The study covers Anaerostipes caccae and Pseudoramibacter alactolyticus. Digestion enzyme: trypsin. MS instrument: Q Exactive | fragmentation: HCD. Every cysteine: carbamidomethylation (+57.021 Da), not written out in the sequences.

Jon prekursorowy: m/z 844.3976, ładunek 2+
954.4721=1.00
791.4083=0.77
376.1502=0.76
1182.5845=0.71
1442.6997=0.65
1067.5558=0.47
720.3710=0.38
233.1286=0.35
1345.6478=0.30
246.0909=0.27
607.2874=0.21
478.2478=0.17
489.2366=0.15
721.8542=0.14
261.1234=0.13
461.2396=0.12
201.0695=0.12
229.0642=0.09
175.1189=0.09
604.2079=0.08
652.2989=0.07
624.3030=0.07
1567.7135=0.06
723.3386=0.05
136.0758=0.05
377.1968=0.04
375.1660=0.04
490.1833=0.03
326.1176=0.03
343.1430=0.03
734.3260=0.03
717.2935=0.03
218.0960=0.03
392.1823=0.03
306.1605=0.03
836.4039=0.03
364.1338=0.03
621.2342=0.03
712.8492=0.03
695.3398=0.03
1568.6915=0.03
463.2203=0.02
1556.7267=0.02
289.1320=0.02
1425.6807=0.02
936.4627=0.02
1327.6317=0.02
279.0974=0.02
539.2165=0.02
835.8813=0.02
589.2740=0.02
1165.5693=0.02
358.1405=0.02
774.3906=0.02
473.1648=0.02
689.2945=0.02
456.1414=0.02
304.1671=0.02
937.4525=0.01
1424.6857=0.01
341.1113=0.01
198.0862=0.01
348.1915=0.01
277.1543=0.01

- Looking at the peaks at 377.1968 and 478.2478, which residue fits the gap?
  The distance between the peaks is 101.0510, which fits the residue mass of threonine (T), 101.0477.

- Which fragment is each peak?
  136.08 [immonium Y]; 175.12 [y1]; 218.10 [a2]; 229.06 [b2-NH3]; 233.13 [internal PY-CO]; 246.09 [b2]; 261.12 [internal PY]; 277.15 [internal LY]; 279.10 [internal YD]; 289.13 [y2-NH3]; 306.16 [y2]; 326.12 [b3-NH3]; 343.14 [b3]; 348.19 [internal LYA]; 375.17 [internal NPY]; 376.15 [internal PYD]; 377.20 [y3]; 392.18 [internal YDL]; 463.22 [internal DLYA]; 478.25 [y4]; 489.24 [internal PYDL]; 589.27 [y5-H2O]; 604.21 [b5-NH3]; 607.29 [y5]; 621.23 [b5]; 652.30 [internal PYDLY]; 712.85 [y12-H2O^2]; 717.29 [b6-NH3]; 720.37 [y6]; 721.85 [y12^2]; 723.34 [internal PYDLYA]; 791.41 [y7]; 835.88 [p-NH3^2]; 936.46 [y8-H2O]; 937.45 [y8-NH3]; 954.47 [y8]; 1067.56 [y9]; 1182.58 [y10]; 1327.63 [y11-H2O]; 1345.65 [y11]; 1424.69 [y12-H2O]; 1425.68 [y12-NH3]; 1442.70 [y12]

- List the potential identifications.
  MNPYDLYALETAMR
Est. probability: 99%

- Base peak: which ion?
  m/z 954.4721 is due to y8, that is, the last 8 residues (YALETAMR), charge 1+.

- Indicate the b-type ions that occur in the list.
  b2, b3 and b5.